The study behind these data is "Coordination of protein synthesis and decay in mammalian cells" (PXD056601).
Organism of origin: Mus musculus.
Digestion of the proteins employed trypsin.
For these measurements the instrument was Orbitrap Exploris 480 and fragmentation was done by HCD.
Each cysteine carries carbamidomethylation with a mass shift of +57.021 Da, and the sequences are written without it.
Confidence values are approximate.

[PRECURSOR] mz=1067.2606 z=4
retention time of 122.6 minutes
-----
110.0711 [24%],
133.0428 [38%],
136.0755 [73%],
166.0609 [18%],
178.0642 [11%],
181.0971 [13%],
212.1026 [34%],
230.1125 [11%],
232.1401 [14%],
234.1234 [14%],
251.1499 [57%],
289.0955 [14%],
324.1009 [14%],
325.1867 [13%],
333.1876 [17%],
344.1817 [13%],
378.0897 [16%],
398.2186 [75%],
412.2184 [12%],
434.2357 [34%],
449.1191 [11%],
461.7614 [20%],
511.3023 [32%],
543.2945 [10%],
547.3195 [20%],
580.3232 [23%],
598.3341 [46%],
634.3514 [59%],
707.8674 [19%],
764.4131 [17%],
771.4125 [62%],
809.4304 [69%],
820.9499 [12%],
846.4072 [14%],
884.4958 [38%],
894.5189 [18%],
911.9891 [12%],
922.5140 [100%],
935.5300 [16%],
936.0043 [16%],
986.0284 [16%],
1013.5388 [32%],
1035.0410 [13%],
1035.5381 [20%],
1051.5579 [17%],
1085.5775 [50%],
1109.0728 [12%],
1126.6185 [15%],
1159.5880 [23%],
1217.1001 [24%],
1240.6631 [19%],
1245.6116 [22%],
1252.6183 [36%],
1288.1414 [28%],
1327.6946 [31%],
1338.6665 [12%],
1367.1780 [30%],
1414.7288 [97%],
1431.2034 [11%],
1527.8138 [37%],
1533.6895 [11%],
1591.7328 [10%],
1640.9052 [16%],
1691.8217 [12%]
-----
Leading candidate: IHFISPNIYCCGAGTAADTDMTTQLISSNLELHSLTTGR
P(correct): 99%
Elemental formula: C181H289N51O62S3
Error: -1.4 ppm
Cleavages seen: 32 of 38
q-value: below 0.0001
Precursor neutral mass: 4265.013 Da
Residues the ladder does not order: I1-H2, P6-N7, G12-A13, T22-Q24, G38-R39
Matched peaks: immonium H (110.0711); immonium C(cam) (133.0428); immonium Y (136.0755); int(PN) (212.1026); int(TQ) (230.1125); y2 (232.1401); b2 (251.1499); int(CGA) (289.0955); int(YC) (324.1009); int(PNI) (325.1867); y3 (333.1876); int(CCG) (378.0897); b3 (398.2186); int(ISPN) (412.2184); y4 (434.2357); b8^2+ (461.7614); b4 (511.3023); b9^2+ (543.2945); y5 (547.3195); b5-18 (580.3232); b5 (598.3341); y6 (634.3514); y13^2+ (707.8674); y14^2+ (764.4131); y7 (771.4125); b7 (809.4304); y15^2+ (820.9499); y8 (884.4958); a8 (894.5189); b8 (922.5140); y18^2+ (986.0284); y9 (1013.5388); y19^2+ (1051.5579); b9 (1085.5775); y20^2+ (1109.0728); y10 (1126.6185); y21^2+ (1159.5880); y22^2+ (1217.1001); y11 (1240.6631); b10 (1245.6116); y23^2+ (1252.6183); y24^2+ (1288.1414); y12 (1327.6946); y25^2+ (1338.6665); y26^2+ (1367.1780); y13 (1414.7288); y28^2+ (1431.2034); y14 (1527.8138); b13 (1533.6895); y15 (1640.9052)